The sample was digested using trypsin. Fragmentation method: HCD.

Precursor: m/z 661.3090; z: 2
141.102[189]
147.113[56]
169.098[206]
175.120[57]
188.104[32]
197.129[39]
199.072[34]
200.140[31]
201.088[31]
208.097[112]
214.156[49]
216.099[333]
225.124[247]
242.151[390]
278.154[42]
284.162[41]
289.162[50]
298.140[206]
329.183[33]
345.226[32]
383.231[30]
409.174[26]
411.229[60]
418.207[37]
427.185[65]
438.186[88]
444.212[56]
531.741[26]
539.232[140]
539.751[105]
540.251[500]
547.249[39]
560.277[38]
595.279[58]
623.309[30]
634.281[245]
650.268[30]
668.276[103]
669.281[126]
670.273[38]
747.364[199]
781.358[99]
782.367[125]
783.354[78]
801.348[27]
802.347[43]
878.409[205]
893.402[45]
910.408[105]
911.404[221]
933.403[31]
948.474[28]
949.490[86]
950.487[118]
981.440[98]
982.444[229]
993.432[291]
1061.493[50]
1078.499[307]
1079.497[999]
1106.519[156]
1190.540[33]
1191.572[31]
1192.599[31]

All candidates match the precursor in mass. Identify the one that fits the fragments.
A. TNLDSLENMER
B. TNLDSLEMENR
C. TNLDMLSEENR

Candidate C. Matches (b and y ions) = 7 for A, 9 for B and 12 for C.

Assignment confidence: 99%
Ions assigned: 175.12 = y1 | 188.10 = a2 | 199.07 = b2-NH3 | 216.10 = b2 | 289.16 = y2 | 329.18 = b3 | 418.21 = y3 | 427.19 = b4-NH3 | 444.21 = b4 | 547.25 = y4 | 634.28 = y5 | 747.36 = y6 | 878.41 = y7 | 993.43 = y8 | 1106.52 = y9
Likely also present: LQPAEIETC[+57.0215]MK, charge 2, m/z 660.32; its peaks: 147.11 = y1 | 242.15 = b2 | 278.15 = y2 | 438.19 = y3 | 539.23 = y4 | 668.28 = y5 | 781.36 = y6 | 910.41 = y7 | 981.44 = y8 | 1078.50 = y9